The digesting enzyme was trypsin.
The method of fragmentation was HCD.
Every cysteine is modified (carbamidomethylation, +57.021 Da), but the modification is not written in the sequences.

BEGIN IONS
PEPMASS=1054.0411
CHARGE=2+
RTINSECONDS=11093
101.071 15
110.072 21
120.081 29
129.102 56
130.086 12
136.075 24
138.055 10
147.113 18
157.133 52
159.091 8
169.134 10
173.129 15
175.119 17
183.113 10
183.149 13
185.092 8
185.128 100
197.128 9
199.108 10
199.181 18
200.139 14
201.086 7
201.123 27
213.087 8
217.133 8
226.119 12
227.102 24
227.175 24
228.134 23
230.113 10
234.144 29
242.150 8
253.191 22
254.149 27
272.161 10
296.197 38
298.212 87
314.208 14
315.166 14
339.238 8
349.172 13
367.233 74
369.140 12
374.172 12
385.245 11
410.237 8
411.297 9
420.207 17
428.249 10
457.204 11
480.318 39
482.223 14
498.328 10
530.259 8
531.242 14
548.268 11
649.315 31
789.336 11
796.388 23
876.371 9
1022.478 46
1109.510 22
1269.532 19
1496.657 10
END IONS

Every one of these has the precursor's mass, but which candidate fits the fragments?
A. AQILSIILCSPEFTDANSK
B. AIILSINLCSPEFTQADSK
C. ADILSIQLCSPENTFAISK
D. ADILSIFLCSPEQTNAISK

Answer: B (AIILSINLCSPEFTQADSK).

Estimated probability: 99%
Annotation: 101.071 [Q immonium]; 120.081 [F immonium]; 129.102 [y1-H2O]; 130.086 [y1-NH3]; 147.113 [y1]; 157.133 [a2]; 173.129 [int. LS-CO]; 183.113 [int. LS-H2O]; 185.092 [int. SP]; 185.128 [b2]; 199.108 [int. PE-CO]; 199.181 [int. II-CO]; 200.139 [int. IN-CO]; 201.123 [int. LS]; 227.102 [int. PE]; 227.175 [int. II]; 228.134 [int. IN]; 230.113 [int. TQ]; 234.144 [y2]; 296.197 [int. ILS-H2O]; 298.212 [b3]; 314.208 [int. ILS]; 315.166 [int. SIN]; 349.172 [y3]; 374.172 [int. PEF]; 411.297 [b4]; 420.207 [y4]; 428.249 [int. LSIN]; 480.318 [b5-H2O]; 498.328 [b5]; 530.259 [y5-H2O]; 531.242 [y5-NH3]; 548.268 [y5]; 649.315 [y6]; 796.388 [y7]; 1022.478 [y9]; 1109.510 [y10]; 1269.532 [y11]; 1496.657 [y13]